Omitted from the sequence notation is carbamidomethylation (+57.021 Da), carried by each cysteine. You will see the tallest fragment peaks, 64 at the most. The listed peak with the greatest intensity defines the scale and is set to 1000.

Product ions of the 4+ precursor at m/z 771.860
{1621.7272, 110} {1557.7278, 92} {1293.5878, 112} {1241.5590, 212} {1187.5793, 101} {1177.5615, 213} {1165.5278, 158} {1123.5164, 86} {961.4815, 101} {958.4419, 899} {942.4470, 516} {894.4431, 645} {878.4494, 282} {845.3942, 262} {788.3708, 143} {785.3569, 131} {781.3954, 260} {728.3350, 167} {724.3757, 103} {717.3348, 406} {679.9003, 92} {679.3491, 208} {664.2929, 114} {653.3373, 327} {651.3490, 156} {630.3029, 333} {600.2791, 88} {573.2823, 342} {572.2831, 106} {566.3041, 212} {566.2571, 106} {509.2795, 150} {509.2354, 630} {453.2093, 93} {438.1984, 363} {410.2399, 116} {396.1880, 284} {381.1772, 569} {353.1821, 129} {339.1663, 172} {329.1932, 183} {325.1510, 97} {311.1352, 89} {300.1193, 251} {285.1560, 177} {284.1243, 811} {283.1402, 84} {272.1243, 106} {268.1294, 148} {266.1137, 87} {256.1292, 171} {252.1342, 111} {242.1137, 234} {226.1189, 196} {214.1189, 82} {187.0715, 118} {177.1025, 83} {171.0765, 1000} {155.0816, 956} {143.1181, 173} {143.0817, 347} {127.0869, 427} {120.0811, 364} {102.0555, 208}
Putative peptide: GLP[+15.9949]GPP[+15.9949]GAP[+15.9949]GPQGFQGPPGEPGEP[+15.9949]GASGPM[+15.9949]GPR, 0.10; else GLP[+15.9949]GPP[+15.9949]GAP[+15.9949]GPQGFQGPPGEP[+15.9949]GEPGASGPM[+15.9949]GPR, 0.10; else GLP[+15.9949]GPP[+15.9949]GAP[+15.9949]GPQGFQGPPGEPGEP[+15.9949]GASGP[+15.9949]MGPR, 0.10; else GLP[+15.9949]GPP[+15.9949]GAPGPQGFQGPP[+15.9949]GEPGEP[+15.9949]GASGPM[+15.9949]GPR, 0.05
The peaks do not settle the modification site.
Observed mass: 3083.411 Da
Matched peaks (first sequence):
m/z 329.1932: y3
m/z 573.2823: y5
m/z 630.3029: y6
m/z 717.3348: y7
m/z 788.3708: y8
m/z 845.3942: y9
m/z 958.4419: y10
m/z 1241.5590: y13
m/z 1621.7272: y17
m/z 509.2795: y5-CH4SO
m/z 566.3041: y6-CH4SO
m/z 653.3373: y7-CH4SO
m/z 724.3757: y8-CH4SO
m/z 781.3954: y9-CH4SO
m/z 894.4431: y10-CH4SO
m/z 1177.5615: y13-CH4SO
m/z 1557.7278: y17-CH4SO
m/z 143.1181: a2
m/z 242.1137: P[+15.9949]GA internal
m/z 252.1342: GPP internal
m/z 266.1137: PGE-H2O internal
m/z 268.1294: P[+15.9949]GP internal
m/z 283.1402: GPQ internal
m/z 284.1243: PGE internal
m/z 300.1193: GEP[+15.9949] internal
m/z 325.1510: GPP[+15.9949]G internal
m/z 339.1663: PP[+15.9949]GA internal
m/z 381.1772: P[+15.9949]GPP[+15.9949] internal
m/z 396.1880: P[+15.9949]GPQ internal
m/z 438.1984: P[+15.9949]GPP[+15.9949]G internal
m/z 453.2093: P[+15.9949]GPQG internal
m/z 509.2354: P[+15.9949]GPP[+15.9949]GA internal
m/z 600.2791: P[+15.9949]GPQGF internal
m/z 102.0555: immonium E
m/z 120.0811: immonium F

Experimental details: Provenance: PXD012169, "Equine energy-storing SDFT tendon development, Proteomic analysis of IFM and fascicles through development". Origin (species): Equus caballus. Peptides were produced with trypsin as the protease. Measurements were performed with Q Exactive as the instrument.